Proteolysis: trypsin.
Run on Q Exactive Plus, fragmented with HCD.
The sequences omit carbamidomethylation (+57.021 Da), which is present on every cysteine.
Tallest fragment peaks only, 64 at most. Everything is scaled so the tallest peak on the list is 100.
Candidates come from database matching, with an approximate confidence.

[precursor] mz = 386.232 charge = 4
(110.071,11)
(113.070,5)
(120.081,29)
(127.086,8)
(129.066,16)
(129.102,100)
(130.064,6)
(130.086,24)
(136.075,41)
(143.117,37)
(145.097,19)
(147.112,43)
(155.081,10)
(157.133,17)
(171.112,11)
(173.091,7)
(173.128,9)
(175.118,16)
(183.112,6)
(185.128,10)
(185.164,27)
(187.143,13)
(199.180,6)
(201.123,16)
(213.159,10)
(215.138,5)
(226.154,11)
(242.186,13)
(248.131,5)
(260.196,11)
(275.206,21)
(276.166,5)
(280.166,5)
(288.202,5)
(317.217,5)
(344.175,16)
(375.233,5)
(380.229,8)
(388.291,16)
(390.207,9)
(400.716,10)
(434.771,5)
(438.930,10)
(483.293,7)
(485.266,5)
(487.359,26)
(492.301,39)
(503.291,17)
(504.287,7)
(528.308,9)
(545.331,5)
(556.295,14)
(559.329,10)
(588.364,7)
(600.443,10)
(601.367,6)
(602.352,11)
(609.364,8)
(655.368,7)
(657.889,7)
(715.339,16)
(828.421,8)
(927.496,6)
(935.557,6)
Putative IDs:
1. GAVPGPKN[Deamidated]GYLVIKK [strong]
Intensity explained: 39%
Bond coverage: 10 of 14
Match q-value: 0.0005
Measured neutral mass: 1540.899 Da
Residues whose order the peaks leave open: G1-A2, G5-K7, N8-G9
Fragment ions:
(110.071,11) none
(113.070,5) none
(120.081,29) none
(127.086,8) none
(129.066,16) b2
(129.102,100) y1-H2O
(130.064,6) none
(130.086,24) y1-NH3
(136.075,41) imm Y
(143.117,37) none
(145.097,19) none
(147.112,43) y1
(155.081,10) none
(157.133,17) none
(171.112,11) none
(173.091,7) none
(173.128,9) none
(175.118,16) none
(183.112,6) none
(185.128,10) none
(185.164,27) none
(187.143,13) none
(199.180,6) none
(201.123,16) none
(213.159,10) none
(215.138,5) none
(226.154,11) none
(242.186,13) none
(248.131,5) none
(260.196,11) none
(275.206,21) y2
(276.166,5) none
(280.166,5) none
(288.202,5) none
(317.217,5) none
(344.175,16) none
(375.233,5) none
(380.229,8) internal-PGPK
(388.291,16) y3
(390.207,9) b9++
(400.716,10) none
(434.771,5) none
(438.930,10) y12+++
(483.293,7) none
(485.266,5) none
(487.359,26) y4
(492.301,39) none
(503.291,17) none
(504.287,7) none
(528.308,9) none
(545.331,5) none
(556.295,14) none
(559.329,10) none
(588.364,7) none
(600.443,10) y5
(601.367,6) none
(602.352,11) none
(609.364,8) y11++
(655.368,7) none
(657.889,7) y12++
(715.339,16) none
(828.421,8) none
(927.496,6) none
(935.557,6) y8